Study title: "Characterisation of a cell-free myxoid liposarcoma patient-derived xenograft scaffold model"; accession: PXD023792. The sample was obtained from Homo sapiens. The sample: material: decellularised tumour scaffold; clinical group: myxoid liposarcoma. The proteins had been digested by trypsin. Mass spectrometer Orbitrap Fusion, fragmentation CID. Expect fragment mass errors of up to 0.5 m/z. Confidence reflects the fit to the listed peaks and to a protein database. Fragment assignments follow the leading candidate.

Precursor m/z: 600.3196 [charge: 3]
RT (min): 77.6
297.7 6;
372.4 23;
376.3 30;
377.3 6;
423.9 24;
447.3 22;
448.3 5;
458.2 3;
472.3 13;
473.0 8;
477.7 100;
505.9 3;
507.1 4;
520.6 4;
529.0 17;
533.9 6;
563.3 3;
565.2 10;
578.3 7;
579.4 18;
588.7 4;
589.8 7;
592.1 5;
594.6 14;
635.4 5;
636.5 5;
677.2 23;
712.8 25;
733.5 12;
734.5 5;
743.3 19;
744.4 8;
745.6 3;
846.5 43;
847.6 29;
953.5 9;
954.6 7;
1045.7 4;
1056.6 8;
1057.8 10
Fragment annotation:
376.3: y1+ +K[+229.1629]
447.3: y2+ +A
297.7: y3++ +M[+15.9949]
743.3: y4+ +C[+45.9877]
372.4: y4++
953.5: y6+ +PI
477.7: y6++
533.9: y7++ +L
733.5: b5+
846.5: b6+ +L
423.9: b6++
472.3: b7++ +P
1056.6: b8+ +I
529.0: b8++
677.2: b10++ +C[+45.9877]M[+15.9949]
377.3: y1+ 13C
448.3: y2+ 13C
734.5: b5+ 13C
744.4: y4+ 13C
847.6: b6+ 13C
Plausible peptides:
- [+229.1629]-QGFGNLPIC[+45.9877]M[+15.9949]AK[+229.1629], probability 99%
PTMs: a TMT 6/10/11-plex tag on the N-terminus, methylthio (MMTS) blocking on C9, oxidation on M10 and a TMT 6/10/11-plex tag on K12
Calculated monoisotopic mass: 1797.9345 Da
Mass error: +1.3 ppm
Matched intensity: 73%
Backbone bonds with an ion: 7 of 11
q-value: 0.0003
Precursor neutral mass: 1797.937 Da